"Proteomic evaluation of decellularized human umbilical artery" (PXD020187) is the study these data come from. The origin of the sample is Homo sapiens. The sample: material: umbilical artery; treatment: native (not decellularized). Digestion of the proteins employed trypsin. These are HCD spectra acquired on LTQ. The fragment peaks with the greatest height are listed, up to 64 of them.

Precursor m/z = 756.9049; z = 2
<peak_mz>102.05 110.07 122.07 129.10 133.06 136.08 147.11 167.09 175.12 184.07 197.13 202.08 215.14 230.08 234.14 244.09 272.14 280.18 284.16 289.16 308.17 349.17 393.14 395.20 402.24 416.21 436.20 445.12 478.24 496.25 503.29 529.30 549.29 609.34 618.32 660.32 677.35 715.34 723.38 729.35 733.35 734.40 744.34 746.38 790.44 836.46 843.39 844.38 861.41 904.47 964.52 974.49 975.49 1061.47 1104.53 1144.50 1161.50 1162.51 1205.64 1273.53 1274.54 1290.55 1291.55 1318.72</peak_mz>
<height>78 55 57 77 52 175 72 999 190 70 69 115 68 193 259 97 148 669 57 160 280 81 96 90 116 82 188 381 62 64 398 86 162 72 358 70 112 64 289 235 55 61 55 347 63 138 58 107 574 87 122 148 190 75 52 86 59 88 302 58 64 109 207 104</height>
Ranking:
  (cam)-HISTLNIQLSDSK (confidence 65%)
  H(cam)ISTLNIQLSDSK (confidence 25%)
The fragments leave the site open.
Protein's organism: Homo sapiens
Measured neutral mass: 1511.795 Da
Ion assignments, taking the likeliest candidate: y(1) (147.11) | y(2) (234.14) | y(3) (349.17) | y(4) (436.20) | y(5) (549.29) | y(6) (677.35) | y(7) (790.44) | y(8) (904.47) | y(11) (1205.64) | y(12) (1318.72) | b(2) (308.17) | b(3) (395.20) | b(4) (496.25) | b(5) (609.34) | b(6) (723.38) | b(7) (836.46) | b(8) (964.52) | y(1)-H2O (129.10) | y(6)-NH3 (660.32) | b(4)-H2O (478.24) | a(1) (167.09) | a(2) (280.18) | int. TL-H2O (197.13) | int. TL (215.14) | int. STLN (416.21) | imm(H) (110.07)